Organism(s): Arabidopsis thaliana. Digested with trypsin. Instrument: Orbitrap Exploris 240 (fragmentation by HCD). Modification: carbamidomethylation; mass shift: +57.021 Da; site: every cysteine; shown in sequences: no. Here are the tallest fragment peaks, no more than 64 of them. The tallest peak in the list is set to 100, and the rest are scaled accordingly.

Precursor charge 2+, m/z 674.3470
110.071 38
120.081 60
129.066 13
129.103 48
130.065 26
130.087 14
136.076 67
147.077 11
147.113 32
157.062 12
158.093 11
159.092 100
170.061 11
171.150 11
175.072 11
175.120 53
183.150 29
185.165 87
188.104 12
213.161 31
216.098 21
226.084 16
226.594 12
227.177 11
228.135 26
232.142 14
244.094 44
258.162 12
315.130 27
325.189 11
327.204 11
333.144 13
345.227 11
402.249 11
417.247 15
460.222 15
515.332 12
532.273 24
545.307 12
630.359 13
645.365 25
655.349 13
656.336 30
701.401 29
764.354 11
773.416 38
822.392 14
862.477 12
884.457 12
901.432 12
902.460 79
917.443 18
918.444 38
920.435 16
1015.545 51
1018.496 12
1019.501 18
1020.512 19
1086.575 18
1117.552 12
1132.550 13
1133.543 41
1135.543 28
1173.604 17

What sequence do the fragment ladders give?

A neutral mass of 1346.679 Da follows from the precursor at m/z 674.3470 with charge 2+.

With water plus a proton (19.018) as the starting point, the y ladder from the C-terminus reads:
y1 175.120: +156.102 = R
y3 417.247: +242.127 = a gap (could be E + L/I, or K + N, in either order)
y4 532.273: +115.026 = D
y5 645.365: +113.092 = L/I
y6 773.416: +128.051 = Q
y7 902.460: +129.044 = E
y8 1015.545: +113.085 = L/I
y9 1086.575: +71.030 = A
y10 1173.604: +87.029 = S
From the final y ion to the full peptide (MH+): 174.08 = perhaps S + S

b fragments, read from the N-terminus, starting with one proton (1.007):
b2 175.072: +174.065 = perhaps S + S
b4 333.144: +158.072 = a gap (could be A + S, or G + T, in either order)

What the steps support is {174.065}SALEQLD{242.127}R; they leave the rest open. Read L as L or I.

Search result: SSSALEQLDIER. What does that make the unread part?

174.065 Da is SS, whose residues add up to 174.064.
242.127 Da is IE, whose residues add up to 242.127.
Whole peptide: calculated 1346.668 Da, measured 1346.679.

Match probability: 99%
Ion assignments:
mz,ion
902.460,y7
175.120,y1
1015.545,y8
244.094,b3-H2O
773.416,y6
315.130,b4-H2O
645.365,y5
532.273,y4
1086.575,y9
1173.604,y10
417.247,y3
333.144,b4
157.062,b2-H2O
884.457,y7-H2O
175.072,b2
158.093,y1-NH3
147.077,a2